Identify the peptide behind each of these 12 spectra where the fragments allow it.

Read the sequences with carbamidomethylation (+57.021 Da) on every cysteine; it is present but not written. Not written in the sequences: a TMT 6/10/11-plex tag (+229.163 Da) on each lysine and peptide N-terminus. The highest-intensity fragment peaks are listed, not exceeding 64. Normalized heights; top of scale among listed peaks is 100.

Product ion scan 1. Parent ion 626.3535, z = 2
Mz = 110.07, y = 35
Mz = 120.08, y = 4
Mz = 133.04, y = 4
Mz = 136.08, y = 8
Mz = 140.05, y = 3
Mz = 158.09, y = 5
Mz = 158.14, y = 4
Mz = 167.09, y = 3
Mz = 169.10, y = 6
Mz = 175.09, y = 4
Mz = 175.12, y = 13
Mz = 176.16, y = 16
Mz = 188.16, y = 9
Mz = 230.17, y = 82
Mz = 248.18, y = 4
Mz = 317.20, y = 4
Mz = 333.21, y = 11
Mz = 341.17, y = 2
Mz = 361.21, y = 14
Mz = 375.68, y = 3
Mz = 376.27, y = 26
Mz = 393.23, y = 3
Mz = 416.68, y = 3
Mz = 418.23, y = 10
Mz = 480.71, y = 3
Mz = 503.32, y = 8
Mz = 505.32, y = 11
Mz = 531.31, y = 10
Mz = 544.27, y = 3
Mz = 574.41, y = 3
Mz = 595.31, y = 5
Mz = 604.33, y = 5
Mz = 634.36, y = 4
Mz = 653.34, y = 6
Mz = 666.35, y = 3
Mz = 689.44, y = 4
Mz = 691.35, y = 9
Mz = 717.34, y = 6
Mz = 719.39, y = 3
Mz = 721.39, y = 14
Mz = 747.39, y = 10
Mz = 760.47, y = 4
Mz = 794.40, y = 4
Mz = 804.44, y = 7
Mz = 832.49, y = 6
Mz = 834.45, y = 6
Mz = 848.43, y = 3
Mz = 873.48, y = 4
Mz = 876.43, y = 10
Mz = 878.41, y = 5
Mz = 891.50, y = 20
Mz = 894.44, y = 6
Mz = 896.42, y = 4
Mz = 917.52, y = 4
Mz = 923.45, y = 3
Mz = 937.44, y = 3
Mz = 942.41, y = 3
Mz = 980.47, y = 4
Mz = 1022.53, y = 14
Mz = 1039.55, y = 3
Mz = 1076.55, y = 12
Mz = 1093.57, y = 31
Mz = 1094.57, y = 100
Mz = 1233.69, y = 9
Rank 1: MGLSEEK
Estimated probability: 0.90
Runners-up: none
Taxon: Nematostella vectensis; Measured neutral mass: 1250.692 Da
Labelled peaks:
* 230.17 = cleaved tag
* 333.21 = a1
* 361.21 = b1
* 376.27 = y1
* 418.23 = b2
* 503.32 = a3
* 505.32 = y2
* 531.31 = b3
* 634.36 = y3
* 719.39 = a5
* 721.39 = y4
* 747.39 = b5
* 848.43 = a6
* 873.48 = y6-18
* 876.43 = b6
* 891.50 = y6

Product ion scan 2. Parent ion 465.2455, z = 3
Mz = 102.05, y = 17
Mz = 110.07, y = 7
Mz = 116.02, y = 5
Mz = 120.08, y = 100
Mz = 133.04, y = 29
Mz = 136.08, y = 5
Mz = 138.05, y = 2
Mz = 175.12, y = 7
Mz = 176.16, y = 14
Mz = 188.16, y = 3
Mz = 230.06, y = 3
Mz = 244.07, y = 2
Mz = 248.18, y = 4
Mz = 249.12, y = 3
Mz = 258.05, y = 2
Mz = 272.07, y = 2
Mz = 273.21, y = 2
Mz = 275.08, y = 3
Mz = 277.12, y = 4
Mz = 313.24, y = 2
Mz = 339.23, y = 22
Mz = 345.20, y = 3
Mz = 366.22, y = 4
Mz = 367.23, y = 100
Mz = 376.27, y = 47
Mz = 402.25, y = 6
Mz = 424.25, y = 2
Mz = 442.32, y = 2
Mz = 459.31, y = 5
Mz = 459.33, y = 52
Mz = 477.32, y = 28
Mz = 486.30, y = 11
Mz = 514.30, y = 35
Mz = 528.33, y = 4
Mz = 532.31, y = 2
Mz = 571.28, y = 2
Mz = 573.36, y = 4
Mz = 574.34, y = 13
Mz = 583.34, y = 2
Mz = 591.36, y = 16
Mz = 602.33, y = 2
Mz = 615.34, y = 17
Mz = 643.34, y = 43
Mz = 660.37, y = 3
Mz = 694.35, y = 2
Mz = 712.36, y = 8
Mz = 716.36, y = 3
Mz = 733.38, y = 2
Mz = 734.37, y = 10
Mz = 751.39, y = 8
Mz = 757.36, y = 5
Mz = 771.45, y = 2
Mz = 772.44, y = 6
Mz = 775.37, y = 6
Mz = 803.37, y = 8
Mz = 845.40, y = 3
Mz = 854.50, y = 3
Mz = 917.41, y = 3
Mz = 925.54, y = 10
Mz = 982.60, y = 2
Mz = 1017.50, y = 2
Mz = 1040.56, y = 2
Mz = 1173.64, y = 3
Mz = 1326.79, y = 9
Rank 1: HFECNTK
Estimated probability: 0.90
Runners-up: none
Taxon: Nematostella vectensis; Measured neutral mass: 1392.715 Da
Labelled peaks:
* 102.05 = immonium E
* 110.07 = immonium H
* 120.08 = immonium F
* 133.04 = immonium C(cam)
* 249.12 = int. FE-28
* 275.08 = int. CN
* 277.12 = int. FE
* 339.23 = a1
* 367.23 = b1
* 376.27 = y1
* 459.31 = y2-18
* 477.32 = y2
* 486.30 = a2
* 514.30 = b2
* 573.36 = y3-18
* 574.34 = y3-17
* 591.36 = y3
* 615.34 = a3
* 643.34 = b3
* 733.38 = y4-18
* 734.37 = y4-17
* 751.39 = y4
* 775.37 = a4
* 803.37 = b4
* 917.41 = b5

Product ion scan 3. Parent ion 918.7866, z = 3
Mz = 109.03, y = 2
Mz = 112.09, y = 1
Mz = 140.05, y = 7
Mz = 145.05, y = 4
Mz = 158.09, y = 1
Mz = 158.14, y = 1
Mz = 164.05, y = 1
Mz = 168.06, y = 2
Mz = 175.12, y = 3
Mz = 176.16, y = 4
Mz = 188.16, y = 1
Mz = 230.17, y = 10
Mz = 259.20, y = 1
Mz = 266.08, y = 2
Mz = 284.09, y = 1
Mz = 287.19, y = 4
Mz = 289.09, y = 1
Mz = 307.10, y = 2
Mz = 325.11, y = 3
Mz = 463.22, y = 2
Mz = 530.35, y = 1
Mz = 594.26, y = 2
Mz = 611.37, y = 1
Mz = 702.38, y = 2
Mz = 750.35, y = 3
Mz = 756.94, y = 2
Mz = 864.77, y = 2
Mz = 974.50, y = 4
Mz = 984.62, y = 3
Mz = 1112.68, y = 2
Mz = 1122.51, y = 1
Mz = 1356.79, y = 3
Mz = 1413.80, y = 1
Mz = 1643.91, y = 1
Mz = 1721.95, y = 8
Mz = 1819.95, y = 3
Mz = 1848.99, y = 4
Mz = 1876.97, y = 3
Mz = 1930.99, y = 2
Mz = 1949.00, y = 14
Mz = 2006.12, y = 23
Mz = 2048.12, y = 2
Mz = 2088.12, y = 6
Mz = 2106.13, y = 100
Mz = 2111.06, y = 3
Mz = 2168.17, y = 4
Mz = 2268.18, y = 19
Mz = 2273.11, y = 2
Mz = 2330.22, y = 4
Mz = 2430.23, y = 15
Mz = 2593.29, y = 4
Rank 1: no confident match
Measured neutral mass: 2753.338 Da

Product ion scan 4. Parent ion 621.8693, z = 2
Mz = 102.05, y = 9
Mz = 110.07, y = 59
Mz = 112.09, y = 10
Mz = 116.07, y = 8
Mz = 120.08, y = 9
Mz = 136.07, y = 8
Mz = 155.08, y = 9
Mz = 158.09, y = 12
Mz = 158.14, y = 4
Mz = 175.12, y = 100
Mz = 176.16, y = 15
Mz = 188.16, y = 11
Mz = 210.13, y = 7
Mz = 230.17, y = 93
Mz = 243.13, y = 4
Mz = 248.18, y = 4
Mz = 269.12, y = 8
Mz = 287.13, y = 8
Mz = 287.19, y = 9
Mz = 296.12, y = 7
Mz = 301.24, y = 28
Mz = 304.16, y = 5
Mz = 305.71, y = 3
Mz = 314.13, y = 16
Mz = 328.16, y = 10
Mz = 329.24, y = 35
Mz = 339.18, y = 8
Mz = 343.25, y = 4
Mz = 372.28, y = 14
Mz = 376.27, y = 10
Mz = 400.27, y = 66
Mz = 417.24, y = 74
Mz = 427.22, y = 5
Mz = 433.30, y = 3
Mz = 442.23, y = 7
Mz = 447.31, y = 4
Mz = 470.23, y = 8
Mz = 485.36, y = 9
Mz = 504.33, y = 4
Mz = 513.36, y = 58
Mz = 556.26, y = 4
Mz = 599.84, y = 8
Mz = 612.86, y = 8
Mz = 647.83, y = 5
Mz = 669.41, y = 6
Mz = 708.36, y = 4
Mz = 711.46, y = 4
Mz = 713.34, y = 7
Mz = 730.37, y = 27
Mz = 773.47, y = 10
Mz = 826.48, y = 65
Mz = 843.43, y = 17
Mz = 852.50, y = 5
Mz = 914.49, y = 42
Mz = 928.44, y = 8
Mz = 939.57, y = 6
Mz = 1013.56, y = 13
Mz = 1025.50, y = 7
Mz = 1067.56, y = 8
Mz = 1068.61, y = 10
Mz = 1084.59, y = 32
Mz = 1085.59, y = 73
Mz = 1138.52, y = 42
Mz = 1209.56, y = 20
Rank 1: VALPTDIER
Estimated probability: 0.90
Runners-up: none
Taxon: Nematostella vectensis; Measured neutral mass: 1241.724 Da
Labelled peaks:
* 102.05 = immonium E
* 112.09 = immonium R-17
* 158.09 = y1-17
* 175.12 = y1
* 230.17 = cleaved tag
* 243.13 = int. IE
* 287.13 = y2-17
* 296.12 = int. PTD-18
* 301.24 = a1
* 304.16 = y2
* 314.13 = int. PTD
* 329.24 = b1
* 372.28 = a2
* 400.27 = b2
* 417.24 = y3
* 427.22 = int. LPTD
* 485.36 = a3
* 513.36 = b3
* 556.26 = int. PTDIE
* 612.86 = precursor-18^2
* 711.46 = b5
* 713.34 = y6-17
* 730.37 = y6
* 826.48 = b6
* 914.49 = y8
* 939.57 = b7
* 1068.61 = b8

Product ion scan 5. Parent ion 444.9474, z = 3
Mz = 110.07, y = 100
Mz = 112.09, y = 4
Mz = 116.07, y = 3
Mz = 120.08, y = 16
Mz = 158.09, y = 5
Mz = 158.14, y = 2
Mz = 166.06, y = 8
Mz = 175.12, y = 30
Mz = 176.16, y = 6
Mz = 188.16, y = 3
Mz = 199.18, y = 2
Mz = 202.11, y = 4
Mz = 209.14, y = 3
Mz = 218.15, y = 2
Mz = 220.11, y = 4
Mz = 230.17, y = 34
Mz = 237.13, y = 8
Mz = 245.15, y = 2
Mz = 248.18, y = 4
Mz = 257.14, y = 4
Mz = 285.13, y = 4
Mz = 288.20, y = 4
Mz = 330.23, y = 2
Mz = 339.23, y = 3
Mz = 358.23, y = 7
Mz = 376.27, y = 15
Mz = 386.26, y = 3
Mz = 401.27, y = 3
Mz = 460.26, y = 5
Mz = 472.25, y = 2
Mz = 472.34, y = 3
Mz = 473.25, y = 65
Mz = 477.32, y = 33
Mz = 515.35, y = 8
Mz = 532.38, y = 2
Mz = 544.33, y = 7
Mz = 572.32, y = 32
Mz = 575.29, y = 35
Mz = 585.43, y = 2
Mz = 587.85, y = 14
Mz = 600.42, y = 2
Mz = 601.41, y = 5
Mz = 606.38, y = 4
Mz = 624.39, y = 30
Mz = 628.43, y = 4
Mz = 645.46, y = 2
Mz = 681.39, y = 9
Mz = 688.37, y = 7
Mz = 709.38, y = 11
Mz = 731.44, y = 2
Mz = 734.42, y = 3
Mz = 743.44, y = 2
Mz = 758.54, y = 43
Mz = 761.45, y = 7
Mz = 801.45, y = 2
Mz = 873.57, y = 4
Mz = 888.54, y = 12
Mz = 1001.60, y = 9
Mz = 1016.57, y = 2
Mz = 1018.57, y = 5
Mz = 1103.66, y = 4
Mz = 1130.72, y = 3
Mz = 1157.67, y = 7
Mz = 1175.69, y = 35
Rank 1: TEDIIKR
Estimated probability: 0.85
Runners-up: none
Measured neutral mass: 1331.820 Da
Labelled peaks:
* 112.09 = immonium R-17
* 158.09 = y1-17
* 175.12 = y1
* 230.17 = cleaved tag
* 460.26 = b2
* 515.35 = y2-17
* 532.38 = y2
* 575.29 = b3
* 628.43 = y3-17
* 645.46 = y3
* 688.37 = b4
* 758.54 = y4
* 801.45 = b5
* 873.57 = y5

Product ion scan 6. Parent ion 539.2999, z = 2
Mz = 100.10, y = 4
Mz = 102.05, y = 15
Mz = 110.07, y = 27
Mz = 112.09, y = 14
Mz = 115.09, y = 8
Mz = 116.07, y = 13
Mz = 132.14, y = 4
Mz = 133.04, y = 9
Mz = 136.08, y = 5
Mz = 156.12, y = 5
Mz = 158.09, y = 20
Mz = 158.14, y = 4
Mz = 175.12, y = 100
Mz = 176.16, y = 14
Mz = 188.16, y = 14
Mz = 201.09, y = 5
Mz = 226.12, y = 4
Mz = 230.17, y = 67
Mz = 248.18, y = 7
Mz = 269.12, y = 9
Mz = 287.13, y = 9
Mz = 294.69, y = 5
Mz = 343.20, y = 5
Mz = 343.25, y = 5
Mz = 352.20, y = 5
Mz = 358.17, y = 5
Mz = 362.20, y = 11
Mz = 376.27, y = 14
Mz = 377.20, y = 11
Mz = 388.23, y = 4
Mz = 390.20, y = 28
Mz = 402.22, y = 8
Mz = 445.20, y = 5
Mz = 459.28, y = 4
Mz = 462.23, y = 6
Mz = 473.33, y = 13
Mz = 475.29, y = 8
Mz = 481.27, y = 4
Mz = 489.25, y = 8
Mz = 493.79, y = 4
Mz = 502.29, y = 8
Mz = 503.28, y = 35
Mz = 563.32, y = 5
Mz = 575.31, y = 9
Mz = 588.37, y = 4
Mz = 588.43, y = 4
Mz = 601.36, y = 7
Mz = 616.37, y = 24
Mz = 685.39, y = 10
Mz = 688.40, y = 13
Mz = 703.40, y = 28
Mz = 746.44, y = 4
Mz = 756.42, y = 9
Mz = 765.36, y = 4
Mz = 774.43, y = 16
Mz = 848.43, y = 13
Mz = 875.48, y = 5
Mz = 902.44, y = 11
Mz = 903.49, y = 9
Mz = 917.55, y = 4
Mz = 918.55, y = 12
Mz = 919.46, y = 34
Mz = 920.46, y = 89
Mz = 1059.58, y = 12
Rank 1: CLISAER
Estimated probability: 0.90
Runners-up: none
Taxon: Nematostella vectensis; Measured neutral mass: 1076.585 Da
Labelled peaks:
* 102.05 = immonium E
* 112.09 = immonium R-17
* 133.04 = immonium C(cam)
* 158.09 = y1-17
* 175.12 = y1
* 230.17 = cleaved tag
* 287.13 = y2-17
* 358.17 = y3-17
* 362.20 = a1
* 390.20 = b1
* 445.20 = y4-17
* 462.23 = y4
* 475.29 = a2
* 503.28 = b2
* 575.31 = y5
* 588.37 = a3
* 616.37 = b3
* 685.39 = b4-18
* 688.40 = y6
* 703.40 = b4
* 746.44 = a5
* 756.42 = b5-18
* 774.43 = b5

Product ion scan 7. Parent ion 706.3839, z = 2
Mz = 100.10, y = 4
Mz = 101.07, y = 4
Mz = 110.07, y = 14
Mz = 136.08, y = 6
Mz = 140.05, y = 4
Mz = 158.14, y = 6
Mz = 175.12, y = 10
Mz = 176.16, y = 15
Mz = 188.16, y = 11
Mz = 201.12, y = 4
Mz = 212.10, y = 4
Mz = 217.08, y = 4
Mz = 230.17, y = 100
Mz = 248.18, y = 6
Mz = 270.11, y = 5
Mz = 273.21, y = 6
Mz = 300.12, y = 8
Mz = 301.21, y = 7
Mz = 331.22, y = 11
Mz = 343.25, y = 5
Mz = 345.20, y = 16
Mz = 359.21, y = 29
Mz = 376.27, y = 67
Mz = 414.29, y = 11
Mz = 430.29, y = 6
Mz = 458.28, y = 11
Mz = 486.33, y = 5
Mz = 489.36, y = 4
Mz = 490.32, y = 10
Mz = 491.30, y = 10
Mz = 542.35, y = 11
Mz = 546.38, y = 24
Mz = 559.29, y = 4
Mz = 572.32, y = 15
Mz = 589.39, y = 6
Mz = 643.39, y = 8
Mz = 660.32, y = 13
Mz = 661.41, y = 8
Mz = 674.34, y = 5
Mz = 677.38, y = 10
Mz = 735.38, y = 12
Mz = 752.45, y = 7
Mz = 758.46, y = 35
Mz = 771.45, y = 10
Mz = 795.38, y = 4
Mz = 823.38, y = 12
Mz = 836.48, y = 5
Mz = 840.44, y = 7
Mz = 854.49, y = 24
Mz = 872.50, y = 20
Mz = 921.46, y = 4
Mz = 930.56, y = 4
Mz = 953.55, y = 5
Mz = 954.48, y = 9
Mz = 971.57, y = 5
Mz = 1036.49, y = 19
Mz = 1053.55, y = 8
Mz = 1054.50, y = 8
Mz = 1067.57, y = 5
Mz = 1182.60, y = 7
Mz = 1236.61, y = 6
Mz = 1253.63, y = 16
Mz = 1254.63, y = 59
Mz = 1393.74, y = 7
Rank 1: EVNYWDK
Estimated probability: 0.95
Runners-up: none
Taxon: Nematostella vectensis; Measured neutral mass: 1410.753 Da
Labelled peaks:
* 136.08 = immonium Y
* 230.17 = cleaved tag
* 331.22 = a1
* 359.21 = b1
* 376.27 = y1
* 430.29 = a2
* 458.28 = b2
* 491.30 = y2
* 572.32 = b3
* 677.38 = y3
* 735.38 = b4
* 840.44 = y4
* 921.46 = b5
* 954.48 = y5
* 1036.49 = b6
* 1053.55 = y6

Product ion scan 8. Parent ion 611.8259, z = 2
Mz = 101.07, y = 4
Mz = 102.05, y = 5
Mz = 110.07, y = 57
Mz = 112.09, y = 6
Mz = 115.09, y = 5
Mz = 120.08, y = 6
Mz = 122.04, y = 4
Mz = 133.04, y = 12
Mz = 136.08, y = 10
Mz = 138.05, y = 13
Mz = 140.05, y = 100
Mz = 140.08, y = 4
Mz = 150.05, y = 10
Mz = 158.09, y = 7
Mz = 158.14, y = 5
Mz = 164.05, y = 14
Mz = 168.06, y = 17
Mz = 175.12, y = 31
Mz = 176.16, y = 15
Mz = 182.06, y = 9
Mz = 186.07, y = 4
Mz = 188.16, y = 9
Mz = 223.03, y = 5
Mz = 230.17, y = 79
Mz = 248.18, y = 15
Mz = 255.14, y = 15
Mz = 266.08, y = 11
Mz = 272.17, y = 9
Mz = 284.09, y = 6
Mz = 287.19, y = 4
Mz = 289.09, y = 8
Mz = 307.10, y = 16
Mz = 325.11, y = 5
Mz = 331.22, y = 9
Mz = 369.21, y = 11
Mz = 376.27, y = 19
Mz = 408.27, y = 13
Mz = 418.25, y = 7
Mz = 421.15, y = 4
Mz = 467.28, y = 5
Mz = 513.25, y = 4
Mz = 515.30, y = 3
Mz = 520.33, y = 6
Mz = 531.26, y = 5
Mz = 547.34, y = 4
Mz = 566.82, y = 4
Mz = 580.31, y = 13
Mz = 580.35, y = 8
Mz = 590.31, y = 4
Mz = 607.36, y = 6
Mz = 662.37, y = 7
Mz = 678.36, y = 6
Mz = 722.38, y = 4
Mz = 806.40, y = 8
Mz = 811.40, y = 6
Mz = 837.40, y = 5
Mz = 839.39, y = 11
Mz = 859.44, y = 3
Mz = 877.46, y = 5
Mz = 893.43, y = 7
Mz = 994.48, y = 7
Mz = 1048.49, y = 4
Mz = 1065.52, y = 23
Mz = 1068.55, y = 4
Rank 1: TSPYCIPR
Estimated probability: 0.70
Runners-up: none
Measured neutral mass: 1221.637 Da
Labelled peaks:
* 112.09 = immonium R-17
* 133.04 = immonium C(cam)
* 136.08 = immonium Y
* 158.09 = y1-17
* 175.12 = y1
* 230.17 = cleaved tag
* 255.14 = y2-17
* 272.17 = y2
* 331.22 = b1
* 418.25 = b2
* 515.30 = b3
* 678.36 = b4

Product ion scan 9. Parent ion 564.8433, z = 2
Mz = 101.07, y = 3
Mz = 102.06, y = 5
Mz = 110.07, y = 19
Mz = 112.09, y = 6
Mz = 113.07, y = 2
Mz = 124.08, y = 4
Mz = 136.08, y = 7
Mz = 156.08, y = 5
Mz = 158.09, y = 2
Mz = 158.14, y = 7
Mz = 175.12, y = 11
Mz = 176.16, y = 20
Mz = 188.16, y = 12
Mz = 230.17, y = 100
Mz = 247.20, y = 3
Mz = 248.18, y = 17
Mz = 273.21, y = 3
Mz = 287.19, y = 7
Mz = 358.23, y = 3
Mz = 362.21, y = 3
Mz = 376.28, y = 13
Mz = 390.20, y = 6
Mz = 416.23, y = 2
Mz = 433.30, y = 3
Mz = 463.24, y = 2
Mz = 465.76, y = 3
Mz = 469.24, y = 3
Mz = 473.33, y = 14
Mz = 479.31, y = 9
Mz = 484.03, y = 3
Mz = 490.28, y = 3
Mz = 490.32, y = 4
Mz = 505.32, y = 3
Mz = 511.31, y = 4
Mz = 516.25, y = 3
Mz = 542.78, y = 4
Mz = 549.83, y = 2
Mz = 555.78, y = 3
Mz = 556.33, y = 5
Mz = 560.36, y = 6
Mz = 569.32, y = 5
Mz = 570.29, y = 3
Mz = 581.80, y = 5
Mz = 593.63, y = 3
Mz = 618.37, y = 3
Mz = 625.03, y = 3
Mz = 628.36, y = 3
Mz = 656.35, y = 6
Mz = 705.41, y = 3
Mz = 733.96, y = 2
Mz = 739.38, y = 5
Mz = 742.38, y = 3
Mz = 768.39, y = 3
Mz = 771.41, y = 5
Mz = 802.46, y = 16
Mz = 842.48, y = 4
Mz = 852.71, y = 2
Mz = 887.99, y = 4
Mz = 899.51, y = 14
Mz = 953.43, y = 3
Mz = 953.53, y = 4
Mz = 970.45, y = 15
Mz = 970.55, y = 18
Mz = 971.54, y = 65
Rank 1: GPANSPK
Estimated probability: 0.45
Runners-up: none
Measured neutral mass: 1127.672 Da
Labelled peaks:
* 230.17 = cleaved tag
* 287.19 = b1
* 376.28 = y1
* 473.33 = y2
* 556.33 = precursor-17^2
* 560.36 = y3
* 569.32 = b4
* 628.36 = a5
* 656.35 = b5
* 842.48 = y6

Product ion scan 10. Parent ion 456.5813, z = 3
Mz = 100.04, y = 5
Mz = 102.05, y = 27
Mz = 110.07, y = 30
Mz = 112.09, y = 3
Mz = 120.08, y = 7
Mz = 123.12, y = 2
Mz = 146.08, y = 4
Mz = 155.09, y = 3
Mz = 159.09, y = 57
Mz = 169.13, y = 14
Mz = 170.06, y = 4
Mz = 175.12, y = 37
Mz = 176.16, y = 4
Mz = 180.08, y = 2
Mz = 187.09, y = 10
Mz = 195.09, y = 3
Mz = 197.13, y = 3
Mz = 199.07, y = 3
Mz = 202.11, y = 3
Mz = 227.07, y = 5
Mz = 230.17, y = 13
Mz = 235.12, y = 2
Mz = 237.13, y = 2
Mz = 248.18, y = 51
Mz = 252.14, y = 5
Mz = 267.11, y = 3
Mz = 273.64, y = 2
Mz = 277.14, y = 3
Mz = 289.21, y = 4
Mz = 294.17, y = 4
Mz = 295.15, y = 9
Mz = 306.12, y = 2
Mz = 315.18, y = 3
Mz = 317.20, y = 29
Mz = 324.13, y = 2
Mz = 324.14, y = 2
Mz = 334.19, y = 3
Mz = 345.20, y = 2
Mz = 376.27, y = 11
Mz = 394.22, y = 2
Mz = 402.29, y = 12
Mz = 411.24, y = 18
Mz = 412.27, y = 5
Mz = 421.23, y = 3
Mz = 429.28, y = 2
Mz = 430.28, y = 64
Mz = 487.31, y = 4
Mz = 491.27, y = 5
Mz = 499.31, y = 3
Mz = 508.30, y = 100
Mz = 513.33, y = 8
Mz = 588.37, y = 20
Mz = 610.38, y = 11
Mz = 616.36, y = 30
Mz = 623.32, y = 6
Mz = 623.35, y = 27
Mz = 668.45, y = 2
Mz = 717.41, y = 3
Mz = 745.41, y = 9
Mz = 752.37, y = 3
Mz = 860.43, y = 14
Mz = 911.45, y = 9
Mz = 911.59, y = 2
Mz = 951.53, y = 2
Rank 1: SLWEDPVHR
Estimated probability: 0.95
Runners-up: none
Taxon: Nematostella vectensis; Measured neutral mass: 1366.722 Da
Labelled peaks:
* 102.05 = immonium E
* 110.07 = immonium H
* 112.09 = immonium R-17
* 159.09 = immonium W
* 169.13 = int. PV-28
* 175.12 = y1
* 197.13 = int. PV
* 230.17 = cleaved tag
* 237.13 = int. VH
* 289.21 = a1
* 294.17 = y2-18
* 295.15 = y2-17
* 317.20 = b1
* 334.19 = int. PVH
* 394.22 = y3-17
* 402.29 = a2
* 411.24 = y3
* 412.27 = b2-18
* 430.28 = b2
* 491.27 = y4-17
* 508.30 = y4
* 588.37 = a3
* 616.36 = b3
* 623.32 = y5
* 717.41 = a4
* 745.41 = b4
* 752.37 = y6
* 860.43 = b5

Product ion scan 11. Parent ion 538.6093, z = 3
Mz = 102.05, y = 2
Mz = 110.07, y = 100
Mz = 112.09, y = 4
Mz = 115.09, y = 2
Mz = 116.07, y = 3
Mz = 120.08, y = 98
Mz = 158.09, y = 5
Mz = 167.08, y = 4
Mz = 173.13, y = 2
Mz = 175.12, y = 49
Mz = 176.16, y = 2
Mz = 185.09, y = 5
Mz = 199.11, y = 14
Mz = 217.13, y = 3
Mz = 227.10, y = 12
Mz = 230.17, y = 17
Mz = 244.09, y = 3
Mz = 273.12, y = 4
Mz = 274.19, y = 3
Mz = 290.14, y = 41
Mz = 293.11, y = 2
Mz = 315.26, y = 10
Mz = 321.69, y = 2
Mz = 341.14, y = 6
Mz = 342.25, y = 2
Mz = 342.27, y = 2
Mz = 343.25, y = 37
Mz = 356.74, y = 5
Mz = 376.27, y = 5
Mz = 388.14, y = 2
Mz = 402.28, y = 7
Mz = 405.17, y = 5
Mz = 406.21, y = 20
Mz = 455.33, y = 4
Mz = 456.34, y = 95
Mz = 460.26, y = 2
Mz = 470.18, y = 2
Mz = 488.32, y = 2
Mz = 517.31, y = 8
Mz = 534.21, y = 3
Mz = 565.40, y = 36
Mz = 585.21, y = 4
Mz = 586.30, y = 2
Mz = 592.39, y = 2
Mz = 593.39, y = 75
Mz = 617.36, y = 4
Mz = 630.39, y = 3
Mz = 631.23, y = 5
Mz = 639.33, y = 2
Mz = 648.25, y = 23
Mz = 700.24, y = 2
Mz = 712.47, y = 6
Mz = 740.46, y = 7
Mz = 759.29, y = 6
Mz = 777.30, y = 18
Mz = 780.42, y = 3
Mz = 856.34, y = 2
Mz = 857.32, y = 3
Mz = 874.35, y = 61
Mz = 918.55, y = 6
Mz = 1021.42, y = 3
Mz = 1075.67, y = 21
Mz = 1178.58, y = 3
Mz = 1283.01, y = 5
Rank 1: ILHFPENEDDR
Estimated probability: 0.99
Runners-up: none
Taxon: Nematostella vectensis; Measured neutral mass: 1612.806 Da
Labelled peaks:
* 102.05 = immonium E
* 110.07 = immonium H
* 112.09 = immonium R-17
* 120.08 = immonium F
* 158.09 = y1-17
* 175.12 = y1
* 199.11 = int. PE-28
* 227.10 = int. PE
* 230.17 = cleaved tag
* 244.09 = int. EN
* 273.12 = y2-17
* 290.14 = y2
* 315.26 = a1
* 341.14 = y8^3
* 343.25 = b1
* 388.14 = y3-17
* 405.17 = y3
* 456.34 = b2
* 470.18 = int. PENE
* 534.21 = y4
* 565.40 = a3
* 585.21 = int. PENED
* 593.39 = b3
* 631.23 = y5-17
* 648.25 = y5
* 700.24 = int. PENEDD
* 712.47 = a4
* 740.46 = b4
* 759.29 = y6-18
* 777.30 = y6
* 856.34 = y7-18
* 857.32 = y7-17
* 874.35 = y7
* 1021.42 = y8

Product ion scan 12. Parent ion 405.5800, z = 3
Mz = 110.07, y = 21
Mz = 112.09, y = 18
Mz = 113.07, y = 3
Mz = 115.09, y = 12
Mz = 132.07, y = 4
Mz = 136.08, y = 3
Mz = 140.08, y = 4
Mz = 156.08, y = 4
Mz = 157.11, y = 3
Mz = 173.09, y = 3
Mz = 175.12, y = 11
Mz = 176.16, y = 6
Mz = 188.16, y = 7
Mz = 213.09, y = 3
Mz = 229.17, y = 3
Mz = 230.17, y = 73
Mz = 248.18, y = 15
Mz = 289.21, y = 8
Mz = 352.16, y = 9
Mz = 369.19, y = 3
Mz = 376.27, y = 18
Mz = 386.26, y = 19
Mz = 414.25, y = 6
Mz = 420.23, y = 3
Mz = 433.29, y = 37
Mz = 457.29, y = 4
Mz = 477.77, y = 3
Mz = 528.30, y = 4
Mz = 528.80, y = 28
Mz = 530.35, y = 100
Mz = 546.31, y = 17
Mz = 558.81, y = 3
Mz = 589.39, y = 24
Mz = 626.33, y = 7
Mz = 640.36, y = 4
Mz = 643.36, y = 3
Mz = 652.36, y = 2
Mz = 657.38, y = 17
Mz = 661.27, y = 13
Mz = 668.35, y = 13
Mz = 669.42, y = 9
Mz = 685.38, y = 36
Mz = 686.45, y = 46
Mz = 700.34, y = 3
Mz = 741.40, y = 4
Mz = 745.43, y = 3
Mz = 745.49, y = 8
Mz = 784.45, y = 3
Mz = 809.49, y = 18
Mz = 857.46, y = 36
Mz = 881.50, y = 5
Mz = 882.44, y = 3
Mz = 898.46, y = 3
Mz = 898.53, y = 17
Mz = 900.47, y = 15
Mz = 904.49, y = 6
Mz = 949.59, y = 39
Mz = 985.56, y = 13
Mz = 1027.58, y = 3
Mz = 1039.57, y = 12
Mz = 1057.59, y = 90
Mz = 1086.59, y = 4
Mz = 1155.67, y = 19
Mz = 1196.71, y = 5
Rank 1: SPDRPGK
Estimated probability: 0.95
Runners-up: none
Measured neutral mass: 1213.718 Da
Labelled peaks:
* 112.09 = immonium R-17
* 230.17 = cleaved tag
* 289.21 = a1
* 369.19 = int. PDR
* 376.27 = y1
* 386.26 = a2
* 414.25 = b2
* 420.23 = b6^2
* 433.29 = y2
* 530.35 = y3
* 657.38 = a4
* 668.35 = b4-17
* 669.42 = y4-17
* 685.38 = b4
* 686.45 = y4
* 784.45 = y5-17
* 881.50 = y6-17
* 898.53 = y6

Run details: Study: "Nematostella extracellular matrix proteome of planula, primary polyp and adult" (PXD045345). The sample was obtained from Nematostella vectensis. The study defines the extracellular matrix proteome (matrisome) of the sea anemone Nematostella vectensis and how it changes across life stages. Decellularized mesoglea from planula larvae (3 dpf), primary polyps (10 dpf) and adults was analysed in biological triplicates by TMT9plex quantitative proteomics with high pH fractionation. Cleaved with trypsin. Recorded on Q Exactive.